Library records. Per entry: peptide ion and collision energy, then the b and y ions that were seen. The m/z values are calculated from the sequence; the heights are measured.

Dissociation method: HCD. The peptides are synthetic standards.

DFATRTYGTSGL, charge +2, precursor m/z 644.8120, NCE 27
189.12;100% y2
263.10;73% b2
276.16;73% y3
1013.47;71% b9
1026.52;71% y10
132.10;58% y1
855.40;55% b7
1100.50;54% b10
955.48;46% y9
1157.52;42% b11
912.42;33% b8
334.14;23% b3
434.22;20% y5
591.29;20% b5
692.34;20% b6
854.44;19% y8
579.26;16% b11(2+)
377.20;11% y4
597.29;11% y6
507.24;7% b9(2+)
435.19;6% b4
698.34;6% y7
513.76;5% y10(2+)
456.71;4% b8(2+)
550.75;3% b10(2+)
587.30;1% y11(2+)

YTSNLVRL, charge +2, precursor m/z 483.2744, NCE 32
701.43;100% y6
614.40;14% y5
387.27;10% y3
265.12;9% b2
500.36;7% y4
288.20;5% y2
132.10;3% y1

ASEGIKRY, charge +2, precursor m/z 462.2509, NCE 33
636.38;100% y5
426.73;77% y7(2+)
765.43;56% y6
466.28;39% y3
318.70;28% y5(2+)
159.08;21% b2
852.46;21% y7
383.22;20% y6(2+)
338.18;17% y2
579.36;13% y4
371.71;8% b7(2+)
345.14;5% b4
182.08;4% y1
290.18;2% y4(2+)

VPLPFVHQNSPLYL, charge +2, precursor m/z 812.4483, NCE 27
665.37;100% b12(2+)
295.17;50% y2
746.90;50% b13(2+)
197.13;33% b2
310.21;33% b3
505.30;33% y4
560.30;33% b10(2+)
706.38;33% y6
1119.59;33% b10
1314.68;33% y11
608.83;17% b11(2+)
1329.73;17% b12

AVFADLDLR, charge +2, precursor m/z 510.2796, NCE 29
849.45;100% y7
631.34;50% y5
702.38;50% y6
288.20;31% y2
171.11;30% b2
516.31;16% y4
425.23;14% y7(2+)
318.18;10% b3
403.23;6% y3
175.12;3% y1
389.22;2% b4

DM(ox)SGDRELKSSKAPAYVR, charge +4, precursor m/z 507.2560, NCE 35
303.17;100% y5(2+)
605.34;66% y5
508.29;44% y4
437.25;29% y3
588.65;24% y16(3+)
175.12;19% y1
676.38;14% y6
263.07;13% b2
489.77;8% y9(2+)
274.19;6% y2
338.69;6% y6(2+)
502.29;6% y13(3+)
559.64;5% y15(3+)
407.24;3% y11(3+)
553.82;3% y10(2+)
675.82;3% b12(2+)
402.74;2% y7(2+)
446.26;2% y8(2+)
474.56;2% b13(3+)
711.34;2% b13(2+)
804.47;2% y7
350.10;1% b3
807.29;1% b7
891.50;1% y8
978.54;1% y9

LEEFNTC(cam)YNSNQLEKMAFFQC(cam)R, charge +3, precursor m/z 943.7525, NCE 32
243.13;100% b2
828.38;71% y6
959.42;51% y7
757.35;42% y5
1216.56;42% y9
610.28;40% y4
372.18;38% b3
1087.52;34% y8
463.21;21% y3
1048.46;21% y16(2+)
886.91;18% y14(2+)
968.45;18% y15(2+)
1329.64;18% y10
335.15;14% y2
175.12;13% y1
1098.98;12% y17(2+)
829.89;9% y13(2+)
1457.70;8% y11
1658.78;8% y13

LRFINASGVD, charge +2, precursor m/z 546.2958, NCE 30
859.48;100% b8
802.46;17% b7
134.04;13% y1
715.42;10% b6
233.11;9% y2
644.39;9% b5
958.55;6% b9
430.24;5% b8(2+)
530.34;4% b4
290.13;3% y3
377.17;3% y4
322.70;2% b5(2+)